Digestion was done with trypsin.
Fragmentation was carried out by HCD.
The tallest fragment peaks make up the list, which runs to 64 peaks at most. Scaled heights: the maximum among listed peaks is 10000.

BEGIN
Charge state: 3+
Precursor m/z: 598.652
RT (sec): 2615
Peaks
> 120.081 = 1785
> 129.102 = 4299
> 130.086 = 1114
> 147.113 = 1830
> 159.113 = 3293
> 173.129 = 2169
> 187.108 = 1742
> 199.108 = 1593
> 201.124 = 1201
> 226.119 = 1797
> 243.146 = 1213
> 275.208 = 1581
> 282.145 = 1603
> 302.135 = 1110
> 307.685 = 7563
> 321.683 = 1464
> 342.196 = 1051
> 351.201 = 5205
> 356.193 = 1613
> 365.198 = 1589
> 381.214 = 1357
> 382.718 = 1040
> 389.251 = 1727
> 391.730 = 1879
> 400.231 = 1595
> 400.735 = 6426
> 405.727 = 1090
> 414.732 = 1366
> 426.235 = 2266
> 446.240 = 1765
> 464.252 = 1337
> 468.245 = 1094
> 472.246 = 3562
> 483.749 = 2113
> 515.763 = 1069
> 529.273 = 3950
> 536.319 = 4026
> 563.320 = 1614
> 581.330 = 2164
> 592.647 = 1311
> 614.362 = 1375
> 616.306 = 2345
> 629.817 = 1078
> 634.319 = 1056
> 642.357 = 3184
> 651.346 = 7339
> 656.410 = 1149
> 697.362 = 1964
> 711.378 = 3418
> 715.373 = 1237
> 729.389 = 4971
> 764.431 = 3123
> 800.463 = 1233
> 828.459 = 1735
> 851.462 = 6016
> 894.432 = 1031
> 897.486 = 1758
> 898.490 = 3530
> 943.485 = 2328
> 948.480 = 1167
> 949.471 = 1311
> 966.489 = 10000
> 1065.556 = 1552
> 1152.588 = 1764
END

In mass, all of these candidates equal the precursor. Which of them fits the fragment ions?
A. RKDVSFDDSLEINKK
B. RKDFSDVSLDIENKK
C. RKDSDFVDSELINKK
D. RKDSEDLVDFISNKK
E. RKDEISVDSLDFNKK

Option E. The matched b and y ions number 4 for A, 5 for B, 4 for C, 9 for D and 25 for E.

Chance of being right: 0.99
Ions assigned: immonium F = 120.081, y1-H2O = 129.102, y1-NH3 = 130.086, y1 = 147.113, int. SV-CO = 159.113, int. IS-CO = 173.129, int. SV = 187.108, int. IS = 201.124, int. NK = 243.146, y2 = 275.208, int. SVD = 302.135, b5^2 = 321.683, b6-H2O^2 = 356.193, b6^2 = 365.198, y6^2 = 382.718, y3 = 389.251, b3 = 400.231, b7-H2O^2 = 405.727, b7^2 = 414.732, y7^2 = 426.235, b8^2 = 472.246, y8^2 = 483.749, b9^2 = 515.763, b4 = 529.273, y4 = 536.319, precursor-H2O^3 = 592.647, a5 = 614.362, b11^2 = 629.817, y5-NH3 = 634.319, b5 = 642.357, y5 = 651.346, b6-H2O = 711.378, b6 = 729.389, y6 = 764.431, a7 = 800.463, b7 = 828.459, y7 = 851.462, b8 = 943.485, y8-H2O = 948.480, y8-NH3 = 949.471, y8 = 966.489, y9 = 1065.556, y10 = 1152.588